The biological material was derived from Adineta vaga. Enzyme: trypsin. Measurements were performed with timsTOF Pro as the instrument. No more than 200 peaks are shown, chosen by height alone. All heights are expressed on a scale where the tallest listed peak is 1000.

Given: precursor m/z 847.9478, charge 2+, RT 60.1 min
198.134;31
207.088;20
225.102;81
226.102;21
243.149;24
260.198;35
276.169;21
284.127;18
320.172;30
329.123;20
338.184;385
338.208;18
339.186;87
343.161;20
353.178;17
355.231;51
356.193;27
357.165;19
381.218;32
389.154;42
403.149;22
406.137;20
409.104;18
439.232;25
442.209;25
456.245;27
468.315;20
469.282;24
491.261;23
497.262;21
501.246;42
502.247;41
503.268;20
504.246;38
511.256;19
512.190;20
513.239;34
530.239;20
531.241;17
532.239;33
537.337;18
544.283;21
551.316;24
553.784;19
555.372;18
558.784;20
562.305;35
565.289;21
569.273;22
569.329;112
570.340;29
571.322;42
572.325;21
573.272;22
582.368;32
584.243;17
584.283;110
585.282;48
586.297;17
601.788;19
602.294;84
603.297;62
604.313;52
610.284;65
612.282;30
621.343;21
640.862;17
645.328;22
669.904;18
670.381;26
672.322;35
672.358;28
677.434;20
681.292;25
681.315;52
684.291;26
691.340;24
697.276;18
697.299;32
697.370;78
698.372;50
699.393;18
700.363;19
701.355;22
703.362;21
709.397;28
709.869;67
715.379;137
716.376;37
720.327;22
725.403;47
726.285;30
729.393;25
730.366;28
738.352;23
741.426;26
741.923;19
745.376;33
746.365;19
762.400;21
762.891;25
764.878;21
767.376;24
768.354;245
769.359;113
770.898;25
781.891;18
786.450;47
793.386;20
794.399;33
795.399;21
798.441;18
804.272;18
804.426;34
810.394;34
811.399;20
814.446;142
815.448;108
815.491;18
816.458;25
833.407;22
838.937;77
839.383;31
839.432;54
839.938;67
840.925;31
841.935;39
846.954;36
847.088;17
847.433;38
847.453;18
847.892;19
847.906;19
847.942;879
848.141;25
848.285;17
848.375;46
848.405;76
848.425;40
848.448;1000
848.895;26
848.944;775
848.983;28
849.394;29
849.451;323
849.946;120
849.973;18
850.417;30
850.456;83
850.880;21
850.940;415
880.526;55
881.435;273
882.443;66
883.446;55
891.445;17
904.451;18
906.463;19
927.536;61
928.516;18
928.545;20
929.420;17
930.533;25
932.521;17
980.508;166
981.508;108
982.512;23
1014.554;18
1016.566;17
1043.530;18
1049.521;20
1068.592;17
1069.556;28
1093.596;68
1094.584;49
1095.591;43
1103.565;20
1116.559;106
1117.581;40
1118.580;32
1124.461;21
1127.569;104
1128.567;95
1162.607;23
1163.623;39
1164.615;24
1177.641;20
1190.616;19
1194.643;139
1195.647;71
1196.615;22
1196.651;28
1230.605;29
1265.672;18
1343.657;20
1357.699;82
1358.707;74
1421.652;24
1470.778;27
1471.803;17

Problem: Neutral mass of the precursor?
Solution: 1693.881 Da, the result of (m/z minus 1.00728) times 2.

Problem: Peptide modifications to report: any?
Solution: No modification to report.

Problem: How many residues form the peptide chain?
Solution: The peptide is 15 residues long.

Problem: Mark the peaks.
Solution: 381.218 -> y3, 610.284 -> y5, 681.315 -> y6, 768.354 -> y7, 881.435 -> y8, 980.508 -> y9, 1093.596 -> y10, 1194.643 -> y11, 1357.699 -> y12, 1470.778 -> y13, 804.426 -> y14^2, 225.102 -> b2, 338.184 -> b3, 501.246 -> b4, 602.294 -> b5, 715.379 -> b6, 814.446 -> b7, 927.536 -> b8, 1014.554 -> b9, 701.355 -> b13^2, 276.169 -> y2-18, 207.088 -> b2-18, 320.172 -> b3-18, 584.283 -> b5-18, 697.370 -> b6-18, 786.450 -> a7, 838.937 -> precursor-18^2, 847.942 -> precursor^2, 339.186 -> b3 13C, 585.282 -> b5-18 13C, 603.297 -> b5 13C, 698.372 -> b6-18 13C, 716.376 -> b6 13C, 769.359 -> y7 13C, 815.448 -> b7 13C, 816.458 -> b7 13C2, 839.432 -> precursor-18^2 13C, 839.938 -> precursor-18^2 13C2, 882.443 -> y8 13C, 883.446 -> y8 13C2, 928.545 -> b8 13C, 981.508 -> y9 13C, 982.512 -> y9 13C2, 1195.647 -> y11 13C, 1196.651 -> y11 13C2, 1358.707 -> y12 13C

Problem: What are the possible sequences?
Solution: SHLYTLVLSADNSFK (confidence 99%)

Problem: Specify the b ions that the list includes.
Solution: b2, b3, b4, b5, b6, b7, b8, b9 and b13.

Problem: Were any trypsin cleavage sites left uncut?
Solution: Zero.

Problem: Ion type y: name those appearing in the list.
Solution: y3, y5, y6, y7, y8, y9, y10, y11, y12, y13 and y14.

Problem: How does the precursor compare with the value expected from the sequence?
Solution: Calculated m/z 847.9410 implies an error of +8.0 ppm.